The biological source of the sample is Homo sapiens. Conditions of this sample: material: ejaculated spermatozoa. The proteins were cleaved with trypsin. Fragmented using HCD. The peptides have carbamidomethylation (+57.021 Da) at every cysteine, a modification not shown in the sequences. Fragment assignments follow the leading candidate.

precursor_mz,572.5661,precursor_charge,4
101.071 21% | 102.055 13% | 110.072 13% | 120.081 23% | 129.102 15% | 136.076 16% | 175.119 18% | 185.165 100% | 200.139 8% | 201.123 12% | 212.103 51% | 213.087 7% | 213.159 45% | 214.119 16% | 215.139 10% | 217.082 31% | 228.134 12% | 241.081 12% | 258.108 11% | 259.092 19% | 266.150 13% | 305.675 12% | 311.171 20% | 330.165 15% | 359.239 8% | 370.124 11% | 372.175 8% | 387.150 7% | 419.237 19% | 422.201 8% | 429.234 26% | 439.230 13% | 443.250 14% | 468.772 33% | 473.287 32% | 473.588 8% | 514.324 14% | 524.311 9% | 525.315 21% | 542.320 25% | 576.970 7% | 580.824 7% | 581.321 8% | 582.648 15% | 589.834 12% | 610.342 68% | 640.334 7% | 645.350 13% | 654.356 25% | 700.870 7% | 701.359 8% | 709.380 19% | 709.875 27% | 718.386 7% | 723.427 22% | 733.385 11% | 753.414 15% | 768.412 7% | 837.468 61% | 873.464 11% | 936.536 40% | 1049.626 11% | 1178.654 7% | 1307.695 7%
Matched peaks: 175.119: y1; 359.239: y3; 473.287: y4; 610.342: y5; 305.675: y5 2+; 723.427: y6; 837.468: y7; 419.237: y7 2+; 936.536: y8; 468.772: y8 2+; 1049.626: y9; 525.315: y9 2+; 1178.654: y10; 589.834: y10 2+; 1307.695: y11; 654.356: y11 2+; 718.386: y12 2+; 873.464: y15 2+; 582.648: y15 3+; 213.159: b2; 429.234: b4; 542.320: b5; 753.414: b7; 580.824: y10-H2O 2+; 581.321: y10-NH3 2+; 645.350: y11-H2O 2+; 709.380: y12-H2O 2+; 709.875: y12-NH3 2+; 524.311: b5-H2O; 185.165: a2; 514.324: a5; 200.139: int. VQ-CO; 201.123: int. VT; 212.103: int. PN; 214.119: int. NV; 217.082: int. TD; 228.134: int. VQ; 241.081: int. EE-H2O; 258.108: int. QE; 259.092: int. EE; 311.171: int. PNV; 330.165: int. TDL; 372.175: int. EEI; 387.150: int. QEE; 439.230: int. PNVQ; 101.071: imm. Q; 102.055: imm. E; 110.072: imm. H
ID: LVTDLPNVQEEIVNIHNALR
Assignment confidence: near certain
Also possible: n/a
Modified residues: none
Elemental formula: C100H167N29O32
Share of listed intensity explained: 86%
Protein: Cysteine-rich secretory protein 1 (CRISP1, P54107)
Organism: Homo sapiens
Order not fixed by the main ion series: L1-V2, T3-D4, P6-N7, A18-L19